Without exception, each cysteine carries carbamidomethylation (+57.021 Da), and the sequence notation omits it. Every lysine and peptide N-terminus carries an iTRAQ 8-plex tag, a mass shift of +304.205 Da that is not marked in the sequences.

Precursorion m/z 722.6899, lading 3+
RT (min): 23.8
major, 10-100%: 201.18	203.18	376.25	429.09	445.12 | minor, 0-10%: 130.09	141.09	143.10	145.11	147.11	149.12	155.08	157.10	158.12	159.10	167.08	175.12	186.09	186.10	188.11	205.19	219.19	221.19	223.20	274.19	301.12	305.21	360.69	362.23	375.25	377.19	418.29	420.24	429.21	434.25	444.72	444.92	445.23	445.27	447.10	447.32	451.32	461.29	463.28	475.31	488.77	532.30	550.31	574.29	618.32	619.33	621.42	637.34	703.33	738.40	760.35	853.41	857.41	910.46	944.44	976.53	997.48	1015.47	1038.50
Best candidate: ASSSTDGQLASPGENGEVR - 99%
Formula: C80[13C]7H144N27[15N]O36
Mass error: -1.1 ppm
Share of listed intensity explained: 26%
Source protein: Protein kinase C epsilon type (Prkce, P09216)
Protein positions: 378-396
Observed mass: 2165.048 Da
Residues the ladder does not order: N15-E17
Peaks accounted for: y1 at 175.12 | y2 at 274.19 | internal DGQ at 301.12 | intact tag at 305.21 | b1 at 376.25 | y8^2+ at 429.21 | b2-18 at 445.27 | b2 at 463.28 | b3-18 at 532.30 | b3 at 550.31 | y5 at 574.29 | b4-18 at 619.33 | b4 at 637.34 | y6 at 703.33 | b5 at 738.40 | y7 at 760.35 | b6 at 853.41 | y8 at 857.41 | b7 at 910.46 | y9 at 944.44 | y10-18 at 997.48 | y10 at 1015.47 | b8 at 1038.50

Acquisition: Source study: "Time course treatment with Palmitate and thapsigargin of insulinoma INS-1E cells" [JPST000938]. Material from Rattus rattus was analysed. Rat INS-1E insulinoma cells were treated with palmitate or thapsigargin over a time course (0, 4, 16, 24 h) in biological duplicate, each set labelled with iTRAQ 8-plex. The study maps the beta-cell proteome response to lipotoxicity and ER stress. The sample: material: INS-1E insulinoma cells; strain: INS-1E. Peptides were produced with trypsin as the protease. Instrument: LTQ Orbitrap Velos (fragmentation by HCD).